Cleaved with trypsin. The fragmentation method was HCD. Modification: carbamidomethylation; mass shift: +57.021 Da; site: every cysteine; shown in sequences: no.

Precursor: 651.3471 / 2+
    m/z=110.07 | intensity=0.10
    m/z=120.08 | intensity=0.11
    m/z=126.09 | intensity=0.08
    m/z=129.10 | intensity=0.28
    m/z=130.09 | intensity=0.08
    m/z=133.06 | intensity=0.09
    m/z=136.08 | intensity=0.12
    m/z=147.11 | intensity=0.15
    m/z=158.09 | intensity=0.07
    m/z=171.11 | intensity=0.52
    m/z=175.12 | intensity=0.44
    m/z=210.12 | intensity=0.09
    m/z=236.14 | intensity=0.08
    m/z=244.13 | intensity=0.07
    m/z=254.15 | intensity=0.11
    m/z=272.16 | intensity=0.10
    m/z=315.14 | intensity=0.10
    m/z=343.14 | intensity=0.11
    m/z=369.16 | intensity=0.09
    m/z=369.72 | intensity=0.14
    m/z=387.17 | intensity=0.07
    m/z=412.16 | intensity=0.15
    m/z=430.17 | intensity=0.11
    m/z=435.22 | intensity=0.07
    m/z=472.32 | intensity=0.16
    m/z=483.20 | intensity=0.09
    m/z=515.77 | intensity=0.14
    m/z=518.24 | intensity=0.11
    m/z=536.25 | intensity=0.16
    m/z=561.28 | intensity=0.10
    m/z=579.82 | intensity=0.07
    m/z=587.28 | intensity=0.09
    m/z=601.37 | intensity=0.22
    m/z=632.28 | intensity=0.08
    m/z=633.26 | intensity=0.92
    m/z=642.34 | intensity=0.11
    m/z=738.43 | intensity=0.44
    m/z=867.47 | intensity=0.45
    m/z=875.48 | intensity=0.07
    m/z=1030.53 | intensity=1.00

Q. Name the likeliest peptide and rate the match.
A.
- [+42.0106]-TKYEHELALR (confident, 99%)

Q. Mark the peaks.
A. 110.07 imm(H) | 136.08 imm(Y) | 158.09 y_1-NH3 | 175.12 y_1 | 254.15 b_2-H2O | 272.16 b_2 | 369.72 y_6(2+) | 412.16 internal YEH-H2O | 430.17 internal YEH | 435.22 b_3 | 472.32 y_4 | 515.77 y_8(2+) | 579.82 y_9(2+) | 601.37 y_5 | 642.34 prec-H2O(2+) | 738.43 y_6 | 867.47 y_7 | 1030.53 y_8

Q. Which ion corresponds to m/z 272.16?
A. mz=272.16; ion=b_2; description=the first 2 residues (TK), charge 1+

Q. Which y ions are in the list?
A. y1, y4, y5, y6, y7, y8 and y9.

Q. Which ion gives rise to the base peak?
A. m/z 1030.53 is assigned as y_8, that is, the last 8 residues (YEHELALR), charge 1+.

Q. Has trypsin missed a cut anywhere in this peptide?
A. Missed cleavage count: 1; located after K2.